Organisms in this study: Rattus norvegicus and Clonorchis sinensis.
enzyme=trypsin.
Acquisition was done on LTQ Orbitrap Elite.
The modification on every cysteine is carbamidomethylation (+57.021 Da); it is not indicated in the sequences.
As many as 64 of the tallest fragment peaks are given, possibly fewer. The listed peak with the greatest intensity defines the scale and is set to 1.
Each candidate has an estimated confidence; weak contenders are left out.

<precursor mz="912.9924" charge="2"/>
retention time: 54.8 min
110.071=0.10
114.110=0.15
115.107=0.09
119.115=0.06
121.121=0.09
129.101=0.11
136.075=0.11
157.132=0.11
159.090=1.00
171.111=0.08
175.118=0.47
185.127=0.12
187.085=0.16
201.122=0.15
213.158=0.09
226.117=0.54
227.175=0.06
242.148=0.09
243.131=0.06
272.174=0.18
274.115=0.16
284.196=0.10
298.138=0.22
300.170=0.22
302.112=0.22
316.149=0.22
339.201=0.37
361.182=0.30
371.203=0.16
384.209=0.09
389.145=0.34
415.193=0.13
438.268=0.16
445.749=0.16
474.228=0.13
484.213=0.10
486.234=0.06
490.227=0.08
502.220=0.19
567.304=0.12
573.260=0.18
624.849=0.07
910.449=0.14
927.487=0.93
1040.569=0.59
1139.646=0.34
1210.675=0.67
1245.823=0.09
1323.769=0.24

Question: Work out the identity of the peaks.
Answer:
- W immonium, 159.090
- y8, 927.487
- y11, 1210.675
- y9, 1040.569
- int. PQ, 226.117
- y1, 175.118
- int. LPQ, 339.201
- y10, 1139.646
- int. SDW, 389.145
- y3, 361.182
- y12, 1323.769
- b3, 316.149
- int. DW, 302.112
- int. WL, 300.170
- b3-H2O, 298.138
- b4, 502.220
- int. WL-CO, 272.174
- int. DW-CO, 274.115
- int. VLPQ, 438.268
- b2, 201.122
- y8-NH3, 910.449
- int. DWL, 415.193
- int. LA, 185.127
- int. LA-CO, 157.132
- b4-H2O, 484.213
- int. LAV, 284.196
- int. QL, 242.148
- int. VL, 213.158
- int. AV, 171.111
- y4, 490.227
- int. DWLA, 486.234

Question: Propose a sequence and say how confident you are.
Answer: ISDWLAVLPQLVEGER
Chance of being right: 0.99

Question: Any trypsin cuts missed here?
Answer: No site was missed.

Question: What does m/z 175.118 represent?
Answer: Ion: y1. m/z: 175.118. Corresponds to the last residue (R), charge 1+.